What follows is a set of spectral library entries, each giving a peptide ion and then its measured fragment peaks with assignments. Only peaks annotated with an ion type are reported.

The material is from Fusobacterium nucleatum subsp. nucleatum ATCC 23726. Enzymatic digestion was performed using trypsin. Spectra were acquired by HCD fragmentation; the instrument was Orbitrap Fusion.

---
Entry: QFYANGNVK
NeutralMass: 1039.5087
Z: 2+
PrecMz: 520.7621
msms:
  - [136.074, 999, "immonium Y"]
  - [602.324, 453, "y6"]
  - [765.390, 381, "y7"]
  - [531.288, 305, "y5"]
  - [248.139, 248, "a2"]
  - [147.112, 222, "y1"]
  - [511.757, 210, "prec-H2O++"]
  - [777.335, 202, "b7-H2O"]
  - [258.123, 198, "b2-H2O"]
  - [417.246, 178, "y4"]
  - [129.101, 168, "y1-H2O"]
  - [120.080, 148, "immonium F"]
  - [422.175, 124, "b3-NH3"]
  - [130.085, 117, "y1-NH3"]
  - [246.181, 91, "y2"]
  - [585.291, 81, "y6-NH3"]
  - [514.264, 79, "y5-NH3"]
  - [286.114, 79, "int(NGN)"]
  - [663.293, 74, "b6-H2O"]
  - [186.088, 69, "int(AN)"]
  - [421.187, 68, "b3-H2O"]
  - [439.200, 65, "b3"]
  - [492.226, 62, "b4-H2O"]
  - [276.136, 61, "b2"]
  - [101.070, 57, "a1"]
  - [172.071, 54, "int(NG)"]
Conf.: high

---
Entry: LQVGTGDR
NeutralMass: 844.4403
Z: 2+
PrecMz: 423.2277
msms:
  - [604.307, 999, "y6"]
  - [505.238, 639, "y5"]
  - [242.151, 434, "b2"]
  - [175.119, 369, "y1"]
  - [225.124, 198, "b2-NH3"]
  - [715.339, 197, "y7-NH3"]
  - [357.682, 144, "y7-H2O++"]
  - [347.169, 110, "y3"]
  - [488.215, 87, "y5-NH3"]
  - [732.365, 83, "y7"]
  - [330.143, 81, "y3-NH3"]
  - [448.216, 71, "y4"]
  - [158.093, 60, "y1-NH3"]
  - [487.229, 56, "y5-H2O"]
  - [586.299, 52, "y6-H2O"]
  - [431.193, 48, "y4-NH3"]
  - [214.155, 47, "a2"]
  - [273.121, 41, "y2-NH3"]
  - [244.119, 35, "y5-H2O++"]
  - [112.087, 33, "immonium R-NH3"]
  - [159.076, 33, "int(GT)"]
Conf.: high

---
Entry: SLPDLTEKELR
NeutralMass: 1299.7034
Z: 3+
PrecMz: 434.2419
msms:
  - [173.129, 999, "a2"]
  - [213.088, 345, "int(PD)"]
  - [775.434, 284, "y6"]
  - [1003.543, 202, "y8"]
  - [288.204, 183, "y2"]
  - [201.124, 176, "b2"]
  - [888.515, 173, "y7"]
  - [674.385, 169, "y5"]
  - [545.342, 143, "y4"]
  - [185.092, 125, "int(PD-CO)"]
  - [417.248, 104, "y3"]
  - [175.119, 99, "y1"]
  - [550.804, 88, "y9++"]
  - [502.277, 85, "y8++"]
  - [326.173, 76, "int(LPD)"]
  - [444.765, 69, "y7++"]
  - [388.219, 68, "y6++"]
  - [367.536, 27, "y9+++"]
  - [399.231, 26, "y3-H2O"]
  - [493.269, 25, "y8-H2O++"]
  - [986.529, 24, "y8-NH3"]
  - [229.119, 22, "int(DL)"]
  - [758.404, 22, "y6-NH3"]
  - [541.797, 21, "y9-H2O++"]
Conf.: high

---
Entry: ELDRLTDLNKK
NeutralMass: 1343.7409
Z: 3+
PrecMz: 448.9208
msms:
  - [496.252, 999, "b4-H2O"]
  - [129.101, 471, "y1-H2O"]
  - [825.410, 259, "b7-H2O"]
  - [609.337, 230, "b5-H2O"]
  - [389.250, 209, "y3"]
  - [502.336, 177, "y4"]
  - [215.138, 160, "a2"]
  - [248.629, 146, "b4-H2O++"]
  - [243.145, 142, "int(NK)"]
  - [275.207, 134, "y2"]
  - [147.112, 127, "y1"]
  - [551.814, 123, "y9++"]
  - [225.125, 96, "b2-H2O"]
  - [340.149, 85, "b3-H2O"]
  - [355.694, 83, "b6-H2O++"]
  - [718.408, 80, "y6"]
  - [372.224, 75, "y3-NH3"]
  - [130.085, 71, "y1-NH3"]
  - [600.338, 71, "y5-NH3"]
  - [251.671, 66, "y4++"]
  - [543.303, 57, "y9-NH3++"]
Conf.: high

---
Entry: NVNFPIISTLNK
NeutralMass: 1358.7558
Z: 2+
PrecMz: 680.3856
msms:
  - [186.124, 999, "a2"]
  - [885.548, 663, "y8"]
  - [214.119, 653, "b2"]
  - [328.163, 420, "b3"]
  - [562.323, 309, "y5"]
  - [675.408, 223, "y6"]
  - [129.102, 201, "y1-H2O"]
  - [120.080, 195, "immonium F"]
  - [234.124, 183, "int(NF-CO)"]
  - [1146.658, 166, "y10"]
  - [211.144, 164, "int(PI)"]
  - [261.156, 151, "y2"]
  - [1032.606, 135, "y9"]
  - [183.149, 118, "int(PI-CO)"]
  - [147.113, 110, "y1"]
  - [324.228, 110, "int(PII)"]
  - [443.274, 92, "y8++"]
  - [311.140, 91, "b3-NH3"]
  - [262.119, 86, "int(NF)"]
  - [788.496, 85, "y7"]
  - [374.240, 64, "y3"]
  - [197.091, 60, "b2-NH3"]
  - [868.524, 58, "y8-NH3"]
Conf.: high